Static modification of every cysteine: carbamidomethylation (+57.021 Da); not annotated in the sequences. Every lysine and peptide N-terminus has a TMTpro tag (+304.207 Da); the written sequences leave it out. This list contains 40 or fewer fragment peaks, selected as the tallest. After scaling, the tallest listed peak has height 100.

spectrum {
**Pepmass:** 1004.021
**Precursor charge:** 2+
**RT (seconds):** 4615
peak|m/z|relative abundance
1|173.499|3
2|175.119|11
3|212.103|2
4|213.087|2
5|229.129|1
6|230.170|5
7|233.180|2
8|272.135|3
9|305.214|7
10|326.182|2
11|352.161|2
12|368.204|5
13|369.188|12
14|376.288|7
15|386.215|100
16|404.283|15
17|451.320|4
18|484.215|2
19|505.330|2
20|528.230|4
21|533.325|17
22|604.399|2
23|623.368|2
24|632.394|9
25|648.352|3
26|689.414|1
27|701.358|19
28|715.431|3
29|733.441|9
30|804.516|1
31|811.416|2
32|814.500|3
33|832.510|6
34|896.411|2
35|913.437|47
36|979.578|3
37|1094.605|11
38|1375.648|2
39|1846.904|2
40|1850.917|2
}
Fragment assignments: 175.119: y1, 386.215: y3, 701.358: y6, 913.437: y8, 1375.648: y12, 404.283: b1, 533.325: b2, 632.394: b3, 733.441: b4, 832.510: b5, 979.578: b6, 1094.605: b7, 272.135: y2-NH3, 368.204: y3-H2O, 369.188: y3-NH3, 484.215: y4-NH3, 896.411: y8-NH3, 715.431: b4-H2O, 814.500: b5-H2O, 376.288: a1, 505.330: a2, 604.399: a3, 804.516: a5, 212.103: internal-PN, 213.087: internal-DP, 528.230: internal-PDSLD, 305.214: cleaved tag
Putative peptide: VEVTVFDPDSLDPNR, 99%
Molecular formula: C82[13C]7H140N20[15N]2O30 | Calculated monoisotopic mass: 2006.0281 Da | Species: Rattus norvegicus | Observed mass: 2006.027 Da

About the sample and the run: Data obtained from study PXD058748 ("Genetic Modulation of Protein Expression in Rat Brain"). The sample was sourced from Rattus norvegicus. Conditions of this sample: material: whole brain. Protease for the digest: trypsin. How were the spectra acquired? On Orbitrap Fusion, using HCD.